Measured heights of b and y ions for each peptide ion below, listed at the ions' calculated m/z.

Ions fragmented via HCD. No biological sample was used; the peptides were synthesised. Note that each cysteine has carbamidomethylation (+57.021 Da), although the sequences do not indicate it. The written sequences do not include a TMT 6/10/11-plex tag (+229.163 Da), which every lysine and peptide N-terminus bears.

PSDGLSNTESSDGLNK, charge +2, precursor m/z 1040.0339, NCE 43
'327.223': 2 "b1+"
'376.276': 55 "y1+"
'414.255': 16 "b2+"
'490.319': 31 "y2+"
'529.282': 100 "b3+"
'586.303': 29 "b4+"
'603.403': 8 "y3+"
'660.424': 45 "y4+"
'699.387': 15 "b5+"
'775.451': 5 "y5+"
'786.419': 7 "b6+"
'862.483': 6 "y6+"
'900.462': 10 "b7+"
'949.515': 7 "y7+"
'1001.510': 3 "b8+"
'1078.558': 4 "y8+"
'1130.553': 5 "b9+"
'1179.605': 2 "y9+"
'1419.644': 3 "b12+"

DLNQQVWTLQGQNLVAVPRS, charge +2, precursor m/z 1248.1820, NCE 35
'262.151': 2 "y2+"
'345.197': 83 "b1+"
'359.204': 80 "y3+"
'458.281': 54 "b2+"
'529.309': 40 "y5+"
'572.324': 50 "b3+"
'628.378': 21 "y6+"
'700.383': 52 "b4+"
'741.462': 11 "y7+"
'828.441': 100 "b5+"
'855.505': 10 "y8+"
'927.510': 81 "b6+"
'983.563': 7 "y9+"
'1040.585': 34 "y10+"
'1113.589': 28 "b7+"
'1168.643': 28 "y11+"
'1195.661': 6 "b19++"
'1214.637': 17 "b8+"
'1281.727': 23 "y12+"
'1327.721': 11 "b9+"
'1382.775': 35 "y13+"
'1455.779': 10 "b10+"
'1512.801': 3 "b11+"
'1568.854': 44 "y14+"
'1640.859': 2 "b12+"
'1667.923': 16 "y15+"
'1754.902': 1 "b13+"
'1795.981': 7 "y16+"
'1867.986': 2 "b14+"
'1924.040': 4 "y17+"
'1967.055': 2 "b15+"

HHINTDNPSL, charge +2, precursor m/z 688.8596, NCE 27
'219.134': 6 "y2+"
'316.187': 95 "y3+"
'367.229': 5 "b1+"
'430.230': 20 "y4+"
'474.248': 16 "b6++"
'504.288': 12 "b2+"
'531.270': 100 "b7++"
'579.796': 39 "b8++"
'617.372': 21 "b3+"
'623.312': 53 "b9++"
'731.415': 9 "b4+"
'760.347': 7 "y7+"
'947.490': 33 "b6+"
'1061.533': 84 "b7+"

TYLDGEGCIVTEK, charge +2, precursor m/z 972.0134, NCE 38
'331.218': 64 "b1+"
'376.276': 72 "y1+"
'494.281': 55 "b2+"
'505.318': 31 "y2+"
'606.366': 63 "y3+"
'607.365': 39 "b3+"
'705.434': 35 "y4+"
'722.392': 100 "b4+"
'779.414': 13 "b5+"
'818.518': 11 "y5+"
'908.456': 23 "b6+"
'965.478': 13 "b7+"
'978.549': 4 "y6+"
'1035.571': 19 "y7+"
'1125.508': 32 "b8+"
'1164.613': 3 "y8+"
'1221.635': 32 "y9+"
'1238.592': 17 "b9+"
'1336.662': 9 "y10+"
'1337.661': 17 "b10+"
'1438.708': 3 "b11+"
'1449.746': 5 "y11+"
'1567.751': 2 "b12+"
'1612.809': 3 "y12+"

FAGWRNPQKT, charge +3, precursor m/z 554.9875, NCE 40
'120.066': 4 "y1+"
'351.721': 21 "y4++"
'377.239': 54 "b1+"
'424.242': 66 "b5++"
'448.276': 42 "b2+"
'477.323': 70 "y2+"
'481.264': 24 "b6++"
'486.793': 3 "y6++"
'505.297': 100 "b3+"
'529.790': 2 "b7++"
'579.833': 13 "y7++"
'593.820': 11 "b8++"
'605.382': 32 "y3+"
'608.343': 13 "y8++"
'643.862': 24 "y9++"
'691.377': 36 "b4+"
'702.435': 98 "y4+"
'816.478': 24 "y5+"
'847.478': 10 "b5+"
'961.521': 4 "b6+"
'1158.658': 3 "y7+"
'1186.632': 5 "b8+"
'1215.680': 3 "y8+"
'1286.717': 5 "y9+"

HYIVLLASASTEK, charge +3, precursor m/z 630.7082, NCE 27
'303.687': 1 "y3++"
'322.192': 8 "b3++"
'347.203': 2 "y4++"
'367.229': 4 "b1+"
'371.726': 50 "b4++"
'376.276': 31 "y1+"
'382.721': 1 "y5++"
'428.268': 100 "b5++"
'484.810': 60 "b6++"
'505.318': 33 "y2+"
'520.329': 41 "b7++"
'530.292': 2 "b2+"
'563.845': 11 "b8++"
'599.363': 3 "b9++"
'606.366': 30 "y3+"
'642.879': 3 "b10++"
'643.377': 12 "b3+"
'693.398': 53 "y4+"
'742.445': 24 "b4+"
'764.435': 17 "y5+"
'851.467': 21 "y6+"
'855.529': 25 "b5+"
'922.504': 11 "y7+"
'968.613': 7 "b6+"
'1035.588': 2 "y8+"
'1039.650': 5 "b7+"

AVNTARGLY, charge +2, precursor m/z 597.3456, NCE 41
'182.081': 42 "y1+"
'295.165': 8 "y2+"
'301.207': 79 "b1+"
'400.276': 59 "b2+"
'421.756': 42 "b6++"
'450.267': 25 "b7++"
'506.809': 11 "b8++"
'508.288': 15 "y4+"
'514.319': 98 "b3+"
'579.325': 21 "y5+"
'615.366': 100 "b4+"
'680.373': 19 "y6+"
'686.403': 71 "b5+"
'794.416': 35 "y7+"
'893.484': 40 "y8+"

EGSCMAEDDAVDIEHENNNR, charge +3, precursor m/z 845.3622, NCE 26
'175.119': 14 "y1+"
'289.162': 9 "y2+"
'359.213': 11 "b1+"
'392.178': 63 "y6++"
'403.205': 7 "y3+"
'456.700': 17 "y7++"
'503.266': 8 "b3+"
'513.242': 69 "y8++"
'517.248': 35 "y4+"
'570.755': 64 "y9++"
'620.289': 22 "y10++"
'646.290': 59 "y5+"
'655.808': 57 "y11++"
'663.297': 37 "b4+"
'713.321': 39 "y12++"
'770.835': 10 "y13++"
'783.349': 88 "y6+"
'794.337': 80 "b5+"
'865.375': 62 "b6+"
'912.392': 92 "y7+"
'944.898': 30 "b15++"
'994.417': 40 "b7+"
'1009.419': 34 "b16++"
'1025.476': 31 "y8+"
'1066.441': 13 "b17++"
'1109.444': 36 "b8+"
'1123.462': 17 "b18++"
'1140.503': 100 "y9+"
'1180.484': 13 "b19++"
'1224.471': 58 "b9+"
'1239.571': 29 "y10+"
'1295.508': 54 "b10+"
'1310.608': 12 "y11+"
'1394.577': 25 "b11+"
'1509.604': 45 "b12+"

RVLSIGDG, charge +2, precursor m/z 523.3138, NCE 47
'191.066': 77 "y2+"
'248.088': 13 "y3+"
'343.232': 100 "b4++"
'361.172': 4 "y4+"
'386.271': 94 "b1+"
'399.774': 8 "b5++"
'428.284': 16 "b6++"
'485.340': 18 "b2+"
'485.798': 40 "b7++"
'598.424': 21 "b3+"
'685.456': 35 "b4+"
'798.540': 3 "b5+"